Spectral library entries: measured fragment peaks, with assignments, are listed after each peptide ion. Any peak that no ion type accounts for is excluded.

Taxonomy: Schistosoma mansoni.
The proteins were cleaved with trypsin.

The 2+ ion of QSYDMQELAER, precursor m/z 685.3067
101.071 14 a1
104.053 10 Imm-M
112.087 4 Imm-R-17
136.076 72 Imm-Y
158.092 2 y1-17
175.119 34 y1
188.103 10 a2
198.088 27 b2-18
199.072 7 b2-17
216.098 12 b2
223.108 3 internal-SY-28
233.093 4 internal-SY-18
251.103 2 internal-SY
258.109 5 internal-QE
279.098 16 internal-YD
287.135 5 y2-17
304.161 13 y2
358.173 3 y3-17
361.152 8 b3-18
362.134 8 b3-17
375.199 31 y3
379.164 2 b3
389.150 2 internal-MQE
476.178 26 b4-18
477.161 49 b4-17
488.283 44 y4
599.315 7 y5-18
607.219 5 b5-18
617.325 64 y5
727.376 6 y6-18
728.358 27 y6-17
745.384 66 y6
864.317 7 b7-18
865.305 3 b7-17
876.424 100 y7
973.438 2 y8-18
974.427 6 y8-17
977.400 2 b8-18
991.450 79 y8
1048.440 3 b9-18
1154.514 77 y9
1177.480 3 b10-18
1223.531 3 y10-18
1241.548 22 y10
ID confidence: firm, 99%

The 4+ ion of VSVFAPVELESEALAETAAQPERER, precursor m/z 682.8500
189.086 3 internal-ES-28
197.128 27 internal-PV
199.071 3 internal-ES-18
201.087 5 internal-EA
201.123 7 internal-VE-28
215.139 14 internal-EL-28
217.082 7 internal-ES
229.118 3 internal-VE
243.134 6 internal-EL
247.143 3 internal-VF
268.166 20 b3-18
288.119 4 internal-SEA
316.166 4 internal-FAP
326.171 38 internal-PVE
334.177 5 internal-SVF
397.210 7 internal-APVE
405.214 16 internal-SVFA
439.254 6 internal-PVEL
478.751 5 y8^2+
486.271 5 b5-18
504.281 4 b5
593.794 5 y10^2+
669.333 17 y5-17
685.853 6 y12^2+
686.354 20 y5
868.433 6 y7-17
893.933 20 y16^2+
1014.985 6 y18^2+
1040.509 6 y9-17
1057.539 6 y9
1257.620 53 y11
1441.738 56 y13
1570.784 19 y14
1657.812 100 y15
ID confidence: firm, 99%

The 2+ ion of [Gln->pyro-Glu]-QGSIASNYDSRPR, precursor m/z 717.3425
101.071 4 Imm-Q
112.087 5 Imm-R-17
141.066 5 a2
159.077 9 internal-AS
175.119 16 y1
272.172 19 y2
341.183 26 a4
351.167 6 b4-18
369.177 28 b4
440.214 10 b5
498.280 10 y4-17
515.305 36 y4
527.247 6 b6
613.305 9 y5-17
630.336 3 y5
776.368 5 y6-17
977.445 21 y8-17
994.469 10 y8
1048.484 23 y9-17
1433.673 100 precursor
ID confidence: firm, 99%